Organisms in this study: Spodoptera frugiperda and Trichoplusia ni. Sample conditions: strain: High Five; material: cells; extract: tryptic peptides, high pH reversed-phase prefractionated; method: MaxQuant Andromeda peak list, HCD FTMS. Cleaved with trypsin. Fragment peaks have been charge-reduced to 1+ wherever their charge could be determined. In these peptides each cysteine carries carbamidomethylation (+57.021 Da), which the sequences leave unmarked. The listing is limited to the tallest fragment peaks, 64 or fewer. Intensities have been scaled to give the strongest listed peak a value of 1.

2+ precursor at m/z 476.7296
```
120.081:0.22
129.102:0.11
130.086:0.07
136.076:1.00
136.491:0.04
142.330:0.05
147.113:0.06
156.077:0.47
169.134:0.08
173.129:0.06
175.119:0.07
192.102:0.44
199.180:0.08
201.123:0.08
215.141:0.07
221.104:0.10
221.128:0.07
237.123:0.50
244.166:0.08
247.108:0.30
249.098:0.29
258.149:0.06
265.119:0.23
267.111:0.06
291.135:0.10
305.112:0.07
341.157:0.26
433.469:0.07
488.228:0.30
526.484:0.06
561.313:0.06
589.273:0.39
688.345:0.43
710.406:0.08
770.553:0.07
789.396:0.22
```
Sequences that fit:
1) YTVTFGQH 99%
Formula: C44H61N11O13; Monoisotopic mass: 951.4450 Da; Precursor error: -0.4 ppm; Share of listed intensity explained: 68%; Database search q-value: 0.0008; Observed mass: 951.445 Da; Order taken from the database: G6-Q7
Annotated peaks: Imm-F at 120.081, Imm-Y at 136.076, y1+ at 156.077, TV-CO internal at 173.129, TV internal at 201.123, a2+ at 237.123, b2-H2O+ at 247.108, b2+ at 265.119, y2-NH3+ at 267.111, y3+ at 341.157, y4+ at 488.228, y5+ at 589.273, y6+ at 688.345, y7+ at 789.396